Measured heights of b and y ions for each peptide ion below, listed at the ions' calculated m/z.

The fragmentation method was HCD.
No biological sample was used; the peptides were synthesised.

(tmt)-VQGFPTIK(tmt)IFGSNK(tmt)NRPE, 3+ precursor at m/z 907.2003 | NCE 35
245.113 143 y2
329.239 999 b1
401.214 143 y3
457.297 500 b2
514.319 428 b3
515.257 71 y4
661.387 642 b4
665.418 642 b8++
721.960 214 b9++
795.495 214 b10++
859.488 143 b6
874.515 143 y11++
972.572 143 b7
986.558 71 y6
1030.107 714 y14++
1073.590 71 y7
1130.612 214 y8
1132.152 285 y16++
1196.181 285 y17++
1277.680 214 y9
1390.764 143 y10

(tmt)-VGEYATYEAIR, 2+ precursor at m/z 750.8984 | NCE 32
175.119 819 y1
288.203 60 y2
329.239 460 b1
359.240 490 y3
386.260 120 b2
488.283 50 y4
515.303 380 b3
651.346 90 y5
678.366 240 b4
749.403 310 b5
752.394 110 y6
823.431 230 y7
850.451 470 b6
986.494 360 y8
1013.514 210 b7
1115.537 130 y9
1142.557 569 b8
1172.558 999 y10
1213.594 509 b9
1326.678 270 b10

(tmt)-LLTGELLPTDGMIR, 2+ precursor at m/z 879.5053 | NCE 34
175.119 180 y1
288.203 30 y2
343.254 440 b1
419.243 10 y3
456.338 300 b2
476.265 999 y4
557.386 160 b3
591.292 20 y5
614.407 50 b4
743.450 250 b5
789.392 260 y7
856.534 330 b6
902.476 90 y8
969.618 420 b7
1015.560 90 y9
1144.603 20 y10
1201.625 130 y11
1282.746 200 b10
1302.672 200 y12
1339.767 20 b11
1415.756 180 y13
1470.807 20 b12

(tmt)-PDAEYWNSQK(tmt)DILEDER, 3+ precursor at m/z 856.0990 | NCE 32
175.119 200 y1
304.162 999 y2
442.250 266 b2
642.330 67 b4
774.399 133 y6
805.393 67 b5
896.949 133 b11++

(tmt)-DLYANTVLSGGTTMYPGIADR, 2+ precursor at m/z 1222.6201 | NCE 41
175.119 460 y1
290.146 30 y2
345.197 999 b1
361.183 60 y3
458.281 509 b2
474.267 40 y4
531.289 20 y5
621.345 380 b3
628.341 180 y6
692.382 190 b4
791.405 50 y7
806.425 170 b5
907.472 120 b6
922.445 30 y8
1006.541 60 b7
1023.493 20 y9
1119.625 30 b8
1124.541 10 y10
1181.562 10 y11
1238.583 20 y12
1325.615 30 y13
1438.699 20 y14

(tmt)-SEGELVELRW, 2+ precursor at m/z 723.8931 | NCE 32
205.097 70 y1
317.202 120 b1
361.198 50 y2
446.245 210 b2
474.282 999 y3
503.266 40 b3
603.325 40 y4
621.848 659 b9++
632.309 250 b4
702.393 50 y5
745.393 230 b5
815.477 100 y6
844.461 200 b6
973.504 400 b7
1001.541 80 y8
1086.588 40 b8
1130.584 30 y9

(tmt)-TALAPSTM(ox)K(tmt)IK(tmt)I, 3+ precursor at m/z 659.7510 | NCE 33
331.218 400 b1
402.255 400 b2
489.360 400 y2
515.339 599 b3
586.376 999 b4
602.444 200 y3
696.438 599 y8++
731.957 400 y9++
824.018 200 y11++

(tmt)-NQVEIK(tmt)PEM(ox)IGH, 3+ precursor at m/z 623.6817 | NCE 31
156.077 679 y1
213.098 400 y2
326.182 90 y3
344.213 30 b1
472.272 60 b2
473.218 20 y4
528.789 20 y7++
571.340 60 b3
585.866 999 b6++
698.914 260 b8++
699.313 90 y6
700.383 110 b4
763.416 20 y11++
772.431 250 b9++
813.467 40 b5
828.973 170 b10++
857.484 430 b11++